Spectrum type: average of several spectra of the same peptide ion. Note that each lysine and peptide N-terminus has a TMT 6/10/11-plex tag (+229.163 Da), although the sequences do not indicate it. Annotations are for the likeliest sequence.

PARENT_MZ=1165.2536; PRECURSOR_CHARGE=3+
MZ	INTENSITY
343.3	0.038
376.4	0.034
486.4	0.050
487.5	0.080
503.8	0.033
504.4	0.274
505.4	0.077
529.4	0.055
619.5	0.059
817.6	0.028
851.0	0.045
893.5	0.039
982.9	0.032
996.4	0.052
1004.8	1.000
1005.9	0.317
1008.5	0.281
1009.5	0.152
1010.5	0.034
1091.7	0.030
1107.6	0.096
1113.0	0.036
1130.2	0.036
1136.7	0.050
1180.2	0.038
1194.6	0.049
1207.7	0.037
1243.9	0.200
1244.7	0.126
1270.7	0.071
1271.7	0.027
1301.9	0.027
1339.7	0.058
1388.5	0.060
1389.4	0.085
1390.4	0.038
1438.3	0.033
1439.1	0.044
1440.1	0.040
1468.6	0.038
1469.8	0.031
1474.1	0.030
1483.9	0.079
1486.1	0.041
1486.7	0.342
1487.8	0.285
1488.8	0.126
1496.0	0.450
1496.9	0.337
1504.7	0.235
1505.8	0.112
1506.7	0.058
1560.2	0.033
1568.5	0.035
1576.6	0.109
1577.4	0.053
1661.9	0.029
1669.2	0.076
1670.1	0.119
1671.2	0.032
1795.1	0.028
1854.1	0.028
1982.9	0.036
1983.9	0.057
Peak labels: 376.4 y1 +K; 504.4 y2 +Q; 619.5 y3 +D; 817.6 y5 +VV; 1136.7 y8 +STM; 1207.7 y9 +A; 1004.8 y17²⁺; 1243.9 y21²⁺; 1576.6 y26²⁺; 343.3 b1 +I; 529.4 b2 +W; 893.5 b5 +SYN; 1008.5 b6 +D; 1107.6 b7 +V; 1270.7 b8 +Y; 1486.7 b10 +TD; 1438.3 b24²⁺; 1496.0 b25²⁺ +D; 486.4 y2-H2O; 505.4 y2 iso1; 1009.5 b6 iso1; 1271.7 b8 iso1; 1487.8 b10 iso1
Peptide: IWSYNDVYTDGRPTQGGFASTMVVDQK
Est. probability: 99%
Next best: none
Mods: only the fixed ones; Intensity explained: 57%; Source protein: Probable cinnamyl alcohol dehydrogenase (CAD, O24562); Protein positions: 118-144; Residues whose order the peaks leave open: S3-N5, T9-D10, G11-F18, S20-M22

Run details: The sample is from Zea mays. The spectra were recorded with CID fragmentation. Fragments were measured at unit resolution, so match them within 0.5 m/z.